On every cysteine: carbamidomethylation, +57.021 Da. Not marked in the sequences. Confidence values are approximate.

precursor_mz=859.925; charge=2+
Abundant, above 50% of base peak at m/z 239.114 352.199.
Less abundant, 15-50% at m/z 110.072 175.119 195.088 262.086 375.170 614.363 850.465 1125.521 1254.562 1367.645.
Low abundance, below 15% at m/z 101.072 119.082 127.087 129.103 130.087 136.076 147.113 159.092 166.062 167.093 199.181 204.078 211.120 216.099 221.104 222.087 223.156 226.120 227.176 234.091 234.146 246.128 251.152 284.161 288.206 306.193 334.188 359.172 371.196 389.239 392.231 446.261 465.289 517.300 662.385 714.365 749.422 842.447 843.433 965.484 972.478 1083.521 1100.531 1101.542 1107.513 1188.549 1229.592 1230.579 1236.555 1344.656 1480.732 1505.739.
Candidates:
1. THILECDTSSLSSIR, almost certain
Modifications: only the fixed ones
Formula: C70H119N21O27S
Calculated monoisotopic mass: 1717.8305 Da
Explained intensity: 54%
Species: Neurospora crassa
Measured neutral mass: 1717.835 Da
Order not shown by the fragments: T1-H2, S10-S13
Annotated peaks:
110.072: imm H
175.119: y1
199.181: internal IL-CO
211.120: a2
221.104: b2-H2O
223.156: internal HI-CO
227.176: internal IL
239.114: b2
251.152: internal HI
288.206: y2
334.188: b3-H2O
352.199: b3
465.289: b4
662.385: y6
749.422: y7
850.465: y8
965.484: y9
1107.513: y10-H2O
1125.521: y10
1236.555: y11-H2O
1254.562: y11
1367.645: y12
1480.732: y13

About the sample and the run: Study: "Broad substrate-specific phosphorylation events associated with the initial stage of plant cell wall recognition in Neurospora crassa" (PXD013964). The sample comes from Neurospora crassa. Recorded for this sample: strain: FGSC 2489; genotype: wild type; medium: Vogel's salts, pre-grown on 2% sucrose; treatment: D-galacturonic acid + L-rhamnose; dose: 1 mM each; time: 2 minute. The proteins underwent trypsin digestion. Acquisition was done on Q Exactive.